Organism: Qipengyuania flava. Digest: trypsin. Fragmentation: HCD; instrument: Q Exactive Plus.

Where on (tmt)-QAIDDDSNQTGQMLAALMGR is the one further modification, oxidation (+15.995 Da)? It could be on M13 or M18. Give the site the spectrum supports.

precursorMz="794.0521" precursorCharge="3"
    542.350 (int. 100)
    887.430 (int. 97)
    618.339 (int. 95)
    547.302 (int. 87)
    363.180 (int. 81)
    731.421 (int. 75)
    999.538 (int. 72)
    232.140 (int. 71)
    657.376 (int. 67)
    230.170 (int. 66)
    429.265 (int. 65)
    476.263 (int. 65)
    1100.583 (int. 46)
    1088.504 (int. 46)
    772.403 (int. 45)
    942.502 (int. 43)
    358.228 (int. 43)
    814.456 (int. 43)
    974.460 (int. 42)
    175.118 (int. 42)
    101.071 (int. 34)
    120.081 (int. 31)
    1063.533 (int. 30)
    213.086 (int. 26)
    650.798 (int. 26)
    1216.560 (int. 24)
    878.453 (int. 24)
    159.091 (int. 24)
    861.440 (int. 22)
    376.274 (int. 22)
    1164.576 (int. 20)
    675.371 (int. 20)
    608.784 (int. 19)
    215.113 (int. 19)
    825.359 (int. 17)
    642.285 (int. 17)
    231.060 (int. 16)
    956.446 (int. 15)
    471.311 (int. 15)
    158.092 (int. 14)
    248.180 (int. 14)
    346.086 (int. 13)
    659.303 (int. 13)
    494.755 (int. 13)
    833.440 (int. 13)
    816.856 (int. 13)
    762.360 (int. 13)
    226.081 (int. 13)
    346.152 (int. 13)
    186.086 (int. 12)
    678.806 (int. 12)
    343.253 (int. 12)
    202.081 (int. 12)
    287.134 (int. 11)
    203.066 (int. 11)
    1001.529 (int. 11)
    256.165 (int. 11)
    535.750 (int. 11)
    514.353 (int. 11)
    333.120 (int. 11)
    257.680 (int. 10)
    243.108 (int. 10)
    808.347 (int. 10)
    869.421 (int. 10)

Modification site M13, peptide (tmt)-QAIDDDSNQTGQM(ox)LAALMGR. What is seen for y3+ at 363.180, y5+ at 547.302 and y6+ at 618.339 fits M13 and does not fit M18.

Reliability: 0.99
Assignments: y1+ = 175.118; y2+ = 232.140; y3+ = 363.180; y4+ = 476.263; y5+ = 547.302; y6+ = 618.339; y7+ = 731.421; y8+ = 878.453; y10+ = 1063.533; y11+ = 1164.576; b1+ = 358.228; b2+ = 429.265; b3+ = 542.350; b4+ = 657.376; b5+ = 772.403; b6+ = 887.430; b7+ = 974.460; b8+ = 1088.504; b9+ = 1216.560; y1-NH3+ = 158.092; y2-NH3+ = 215.113; y3-NH3+ = 346.152; y8-CH4SO+ = 814.456; y10-CH4SO+ = 999.538; y11-CH4SO+ = 1100.583; b6-H2O+ = 869.421; b7-H2O+ = 956.446; a3+ = 514.353; int(GQ) = 186.086; int(SN) = 202.081; int(DS) = 203.066; int(DD) = 231.060; int(NQ) = 243.108; int(LAA) = 256.165; int(QTG) = 287.134; int(GQM(ox)) = 333.120; int(DDD) = 346.086; Imm-Q = 101.071; whole tag = 230.170